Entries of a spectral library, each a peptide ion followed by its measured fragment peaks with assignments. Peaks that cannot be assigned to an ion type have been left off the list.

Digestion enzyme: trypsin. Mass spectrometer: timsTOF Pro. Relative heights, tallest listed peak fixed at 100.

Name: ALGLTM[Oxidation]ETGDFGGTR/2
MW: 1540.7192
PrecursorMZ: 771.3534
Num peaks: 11
537.275 48 y5
652.315 18 y6
709.317 77 y7
732.351 22 b7
735.849 51 y14^2+
810.365 72 y8
939.400 54 y9
1005.455 17 b10
1086.438 100 y10
1187.501 51 y11
1339.575 48 y13-H2O
ID confidence: 0.90

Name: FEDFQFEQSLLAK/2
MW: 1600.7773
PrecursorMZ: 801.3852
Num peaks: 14
249.124 14 a2
331.229 13 y3
444.312 18 y4
531.342 20 y5
605.825 28 y10^2+
641.401 16 y6-H2O
659.407 23 y6
788.444 66 y7
792.389 13 parent-H2O^2+
814.339 24 b6
935.519 100 y8
1063.565 92 y9
1210.637 60 y10
1325.678 39 y11
ID confidence: 0.99

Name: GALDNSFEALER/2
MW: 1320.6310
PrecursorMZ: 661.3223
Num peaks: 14
339.162 11 b4-H2O
488.276 18 y4
540.243 13 b6-H2O
599.319 13 y5-H2O
617.321 15 y5
652.809 12 parent-NH3^2+
764.382 49 y6
851.416 70 y7
947.447 28 y8-H2O
965.466 54 y8
1063.450 26 y9-NH3
1080.490 100 y9
1175.553 18 y10-H2O
1193.560 13 y10
ID confidence: 0.99